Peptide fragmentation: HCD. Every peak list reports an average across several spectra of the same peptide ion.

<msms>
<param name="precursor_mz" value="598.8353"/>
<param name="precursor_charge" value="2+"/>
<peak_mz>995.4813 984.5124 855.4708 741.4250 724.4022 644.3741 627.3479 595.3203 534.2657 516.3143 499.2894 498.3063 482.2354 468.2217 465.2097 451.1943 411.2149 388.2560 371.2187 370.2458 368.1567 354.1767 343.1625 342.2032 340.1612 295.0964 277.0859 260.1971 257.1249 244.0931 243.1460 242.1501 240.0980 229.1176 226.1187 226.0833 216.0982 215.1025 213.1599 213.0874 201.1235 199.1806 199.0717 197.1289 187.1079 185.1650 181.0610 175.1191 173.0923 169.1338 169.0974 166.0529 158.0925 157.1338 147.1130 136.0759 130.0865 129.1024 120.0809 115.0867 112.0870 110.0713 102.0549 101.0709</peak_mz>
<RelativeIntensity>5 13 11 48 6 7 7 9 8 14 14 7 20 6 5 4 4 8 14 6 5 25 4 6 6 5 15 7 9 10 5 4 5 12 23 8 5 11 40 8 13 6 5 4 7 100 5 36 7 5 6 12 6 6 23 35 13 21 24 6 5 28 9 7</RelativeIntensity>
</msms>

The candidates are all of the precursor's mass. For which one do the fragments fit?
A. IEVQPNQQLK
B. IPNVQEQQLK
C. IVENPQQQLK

Selected: C, IVENPQQQLK. Counting the matched b and y ions gives 6 for A, 4 for B and 11 for C.

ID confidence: firm
Annotated peaks: 185.1650 a2 | 741.4250 y6 | 213.1599 b2 | 354.1767 PQQ internal | 147.1130 y1 | 226.1187 PQ internal | 129.1024 y1-18 | 482.2354 PQQQ internal | 499.2894 y4-17 | 371.2187 y6^2 | 516.3143 y4 | 130.0865 y1-17 | 984.5124 y8 | 201.1235 VE-28 internal | 229.1176 VE internal | 855.4708 y7 | 244.0931 EN internal | 102.0549 immonium E | 257.1249 QQ internal | 595.3203 PQQQL internal | 388.2560 y3 | 226.0833 EN-18 internal | 260.1971 y2 | 101.0709 immonium Q | 644.3741 y5 | 627.3479 y5-17 | 498.3063 y4-18 | 342.2032 b3 | 468.2217 NPQQ internal | 370.2458 y3-18 | 340.1612 NPQ internal | 724.4022 y6-17 | 216.0982 EN-28 internal | 242.1501 QL internal | 343.1625 VEN internal